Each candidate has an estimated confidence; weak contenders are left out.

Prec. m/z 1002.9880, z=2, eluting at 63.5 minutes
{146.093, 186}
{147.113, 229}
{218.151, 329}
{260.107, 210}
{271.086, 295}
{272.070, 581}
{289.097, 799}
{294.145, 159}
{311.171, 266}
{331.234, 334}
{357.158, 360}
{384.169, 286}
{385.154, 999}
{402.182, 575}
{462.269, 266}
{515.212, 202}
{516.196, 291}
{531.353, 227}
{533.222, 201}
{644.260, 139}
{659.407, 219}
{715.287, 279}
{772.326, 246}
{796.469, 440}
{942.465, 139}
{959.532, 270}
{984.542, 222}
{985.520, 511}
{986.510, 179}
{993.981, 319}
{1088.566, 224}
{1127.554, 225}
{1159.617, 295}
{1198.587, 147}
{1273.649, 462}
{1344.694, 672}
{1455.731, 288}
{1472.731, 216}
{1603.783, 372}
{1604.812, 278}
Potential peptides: {"QC(cam)IMQANAEYHQSILAK": 0.99}
Modified residues: carbamidomethylation on C2
Chemical formula: C85H137N25O27S2
Calculated monoisotopic mass: 2003.9557 Da
Precursor mass error: +2.9 ppm
Intensity explained: 76%
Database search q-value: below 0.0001
Source protein: Programmed cell death 6-interacting protein (Pdcd6ip, Q9WU78)
Precursor neutral mass: 2003.961 Da
Identified fragments: 385.154 b3-NH3; 289.097 b2; 1344.694 y12; 272.070 b2-NH3; 402.182 b3; 1273.649 y11; 796.469 y7; 1603.783 y14; 331.234 y3; 218.151 y2; 993.981 prec-H2O^2; 271.086 b2-H2O; 1159.617 y10; 516.196 b4-NH3; 1455.731 y13-NH3; 384.169 b3-H2O; 715.287 b6-NH3; 959.532 y8; 772.326 b13-H2O^2; 147.113 y1; 531.353 y5; 1088.566 y9; 659.407 y6; 260.107 internal-MQ; 515.212 b4-H2O; 533.222 b4; 644.260 b5-NH3

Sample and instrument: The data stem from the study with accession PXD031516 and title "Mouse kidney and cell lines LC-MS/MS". Sample: Mus musculus. Experimental condition: genotype: wild type. Proteolysis was carried out with trypsin. Fragmentation: HCD.